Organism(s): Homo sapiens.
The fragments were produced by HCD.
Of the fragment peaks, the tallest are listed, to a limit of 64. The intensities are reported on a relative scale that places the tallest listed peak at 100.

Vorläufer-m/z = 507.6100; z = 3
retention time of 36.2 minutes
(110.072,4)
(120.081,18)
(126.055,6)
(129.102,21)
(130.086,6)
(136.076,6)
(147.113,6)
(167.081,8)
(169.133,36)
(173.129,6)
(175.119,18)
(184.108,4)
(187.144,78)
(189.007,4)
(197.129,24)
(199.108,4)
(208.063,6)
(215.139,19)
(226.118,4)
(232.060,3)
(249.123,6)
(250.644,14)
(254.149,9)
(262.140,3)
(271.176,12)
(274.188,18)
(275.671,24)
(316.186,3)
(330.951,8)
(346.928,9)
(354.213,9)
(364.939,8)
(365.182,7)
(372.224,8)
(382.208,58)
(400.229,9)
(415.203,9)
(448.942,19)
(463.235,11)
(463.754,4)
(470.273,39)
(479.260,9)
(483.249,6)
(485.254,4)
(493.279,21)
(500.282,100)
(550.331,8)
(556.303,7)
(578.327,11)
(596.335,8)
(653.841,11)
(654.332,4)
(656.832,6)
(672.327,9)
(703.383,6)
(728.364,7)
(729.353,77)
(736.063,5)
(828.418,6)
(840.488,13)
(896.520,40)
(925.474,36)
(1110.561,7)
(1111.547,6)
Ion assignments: 175.119 (y1 +R); 274.188 (y2 +V); 500.282 (y4 +PE); 250.644 (y4²⁺); 672.327 (y6 +GD); 729.353 (y7 +G); 365.182 (y7²⁺); 828.418 (y8 +V); 925.474 (y9 +P); 463.235 (y9²⁺); 1110.561 (y11 +GQ); 653.841 (y13²⁺ +PV); 215.139 (b2 +TL); 596.335 (b6); 197.129 (b2-H2O); 578.327 (b6-H2O); 187.144 (a2); 226.118 (QP internal); 254.149 (PVG internal); 382.208 (PVGQ internal); 479.260 (PVGQP internal)
Possible identities:
* TLPVGQPVGGDPEVR [0.90]
Formula: C66H109N19O22 | Monoisotopic mass: 1519.7995 Da | Bonds covered: 9 of 14 | Species: Homo sapiens | Measured neutral mass: 1519.808 Da